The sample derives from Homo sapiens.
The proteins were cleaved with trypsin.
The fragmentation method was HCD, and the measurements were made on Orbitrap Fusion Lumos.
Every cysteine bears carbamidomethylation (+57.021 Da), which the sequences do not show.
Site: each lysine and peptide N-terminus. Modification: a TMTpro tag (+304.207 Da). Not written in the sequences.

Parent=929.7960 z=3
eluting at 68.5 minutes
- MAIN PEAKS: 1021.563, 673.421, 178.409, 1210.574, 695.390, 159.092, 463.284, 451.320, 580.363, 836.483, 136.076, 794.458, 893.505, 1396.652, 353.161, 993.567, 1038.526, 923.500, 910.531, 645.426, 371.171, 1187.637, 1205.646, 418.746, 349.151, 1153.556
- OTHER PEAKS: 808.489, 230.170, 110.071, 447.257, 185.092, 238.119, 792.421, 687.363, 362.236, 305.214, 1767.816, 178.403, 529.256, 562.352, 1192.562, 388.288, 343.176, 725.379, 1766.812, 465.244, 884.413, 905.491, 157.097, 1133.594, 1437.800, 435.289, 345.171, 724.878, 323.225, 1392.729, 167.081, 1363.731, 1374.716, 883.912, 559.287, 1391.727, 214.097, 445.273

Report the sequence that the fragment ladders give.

The precursor at m/z 929.7960, charge 3+, has a neutral mass of 2786.366 Da.

The y-ion series, read from the C-terminus, with a start of 19.018 (water plus a proton):
y1 451.320: +432.302 = K(+304.21)
y2 580.363: +129.043 = E
y3 695.390: +115.027 = D
y4 794.458: +99.068 = V
y5 923.500: +129.042 = E
y6 1038.526: +115.026 = D
y7 1153.556: +115.030 = D
y8 1210.574: +57.018 = G
y9 1396.652: +186.078 = W
y? 1766.812: +370.160 = a gap that this step does not resolve
From the last y ion up to MH+: 1020.56 = a gap that this step does not resolve

b series, N-terminal end first, starting from the mass of a proton (1.007):
b1 362.236: +361.229 = G with the terminal +304.21
b2 463.284: +101.048 = T
b4 673.421: +210.137 = a gap, perhaps L/I + P
b5 836.483: +163.062 = Y
b6 893.505: +57.022 = G
b7 1021.563: +128.058 = Q
b9 1205.646: +184.083 = a gap, perhaps P + S
b10 1391.727: +186.081 = W

From these steps alone: GT[gap 210.137]YGQ[gap 184.083]WWGDDEVDEK.

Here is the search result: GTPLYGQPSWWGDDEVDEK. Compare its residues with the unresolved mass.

PL accounts for the 210.137 gap (calc. 210.137).
PS accounts for the 184.083 gap (calc. 184.085).
The whole peptide comes to 2786.368 Da, against 2786.366 measured.

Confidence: very strong
Assignments:
* 1021.563 = b7
* 673.421 = b4
* 1210.574 = y8
* 695.390 = y3
* 159.092 = imm(W)
* 463.284 = b2
* 451.320 = y1
* 580.363 = y2
* 836.483 = b5
* 136.076 = imm(Y)
* 794.458 = y4
* 893.505 = b6
* 1396.652 = y9
* 353.161 = internal-PSW-H2O
* 993.567 = a7
* 1038.526 = y6
* 923.500 = y5
* 645.426 = a4
* 371.171 = internal-PSW
* 1187.637 = b9-H2O
* 1205.646 = b9
* 349.151 = internal-YGQ
* 1153.556 = y7
* 808.489 = a5
* 185.092 = internal-PS
* 362.236 = b1
* 305.214 = tag ion
* 1767.816 = y12 13C
* 562.352 = y2-H2O
* 1192.562 = y8-H2O
* 1766.812 = y12
* 884.413 = y12++ 13C
* 905.491 = y5-H2O
* 157.097 = internal-PS-CO
* 435.289 = a2
* 1392.729 = b10 13C
* 167.081 = internal-PS-H2O
* 1363.731 = a10
* 883.912 = y12++
* 559.287 = internal-PLYGQ
* 1391.727 = b10
* 445.273 = b2-H2O